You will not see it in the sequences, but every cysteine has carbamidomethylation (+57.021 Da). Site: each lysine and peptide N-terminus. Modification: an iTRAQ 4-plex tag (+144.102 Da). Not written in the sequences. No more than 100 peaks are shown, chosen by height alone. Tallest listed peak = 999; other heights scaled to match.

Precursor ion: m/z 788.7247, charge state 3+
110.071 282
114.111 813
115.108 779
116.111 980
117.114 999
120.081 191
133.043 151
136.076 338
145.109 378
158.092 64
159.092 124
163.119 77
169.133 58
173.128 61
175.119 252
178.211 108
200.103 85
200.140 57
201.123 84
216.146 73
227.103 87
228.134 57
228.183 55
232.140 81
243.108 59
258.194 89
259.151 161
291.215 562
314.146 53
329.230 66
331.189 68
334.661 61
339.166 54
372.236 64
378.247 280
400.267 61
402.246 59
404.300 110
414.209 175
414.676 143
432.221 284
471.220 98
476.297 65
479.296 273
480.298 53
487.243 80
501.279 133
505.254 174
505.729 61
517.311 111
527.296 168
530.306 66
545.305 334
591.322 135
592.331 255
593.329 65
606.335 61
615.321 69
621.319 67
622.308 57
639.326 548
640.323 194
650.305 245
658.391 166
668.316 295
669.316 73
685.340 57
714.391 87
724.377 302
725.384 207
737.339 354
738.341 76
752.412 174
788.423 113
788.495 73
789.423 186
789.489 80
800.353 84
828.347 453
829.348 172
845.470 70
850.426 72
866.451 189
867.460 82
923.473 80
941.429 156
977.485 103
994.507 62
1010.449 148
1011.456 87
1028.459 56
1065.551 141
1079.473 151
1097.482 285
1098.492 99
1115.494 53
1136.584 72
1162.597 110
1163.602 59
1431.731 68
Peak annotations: 291.215 -> y1 +K | 378.247 -> y2 +S | 479.296 -> y3 +T | 639.326 -> y4 +C | 752.412 -> y5 +I | 866.451 -> y6 +N | 994.507 -> y7 +Q | 1065.551 -> y8 +A | 1136.584 -> y9 +A | 331.189 -> b1 +W | 505.254 -> b3 +SS | 668.316 -> b4 +Y | 828.347 -> b5 +C | 941.429 -> b6 +L | 1028.459 -> b7 +S | 1115.494 -> b8 +S | 621.319 -> y4-H2O | 977.485 -> y7-NH3 | 487.243 -> b3-H2O | 650.305 -> b4-H2O | 1010.449 -> b7-H2O | 1097.482 -> b8-H2O | 640.323 -> a4 | 800.353 -> a5 | 173.128 -> LS-CO internal | 200.103 -> AQ internal | 200.140 -> NI-CO internal | 201.123 -> LS internal | 228.134 -> NI internal | 243.108 -> QN internal | 314.146 -> AQN internal | 133.043 -> C(cam) immonium | 136.076 -> Y immonium | 159.092 -> W immonium | 145.109 -> whole tag | 114.111 -> reporter ion | 115.108 -> reporter ion | 116.111 -> reporter ion | 117.114 -> reporter ion | 480.298 -> y3 13C | 669.316 -> b4 13C | 829.348 -> b5 13C | 867.460 -> y6 13C | 1011.456 -> b7-H2O 13C | 1098.492 -> b8-H2O 13C
Peptide call: WSSYCLSSLAAQNICTSK (secure, 99%)
Chemical formula: C96[13C]6H162N26[15N]2O32S2 | Theoretical neutral mass: 2363.1493 Da | Error: +1.2 ppm | Share of listed intensity explained: 61% | Stretches of unproven order: none

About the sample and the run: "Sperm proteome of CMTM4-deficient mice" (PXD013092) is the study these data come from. The sample was obtained from Mus musculus. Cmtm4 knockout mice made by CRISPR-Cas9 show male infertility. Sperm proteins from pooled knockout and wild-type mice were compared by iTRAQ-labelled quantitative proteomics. Recorded for this sample: material: sperm; itraq mix: Cmtm4 knockout and wild type. enzyme=trypsin. The peptides were measured on Q Exactive.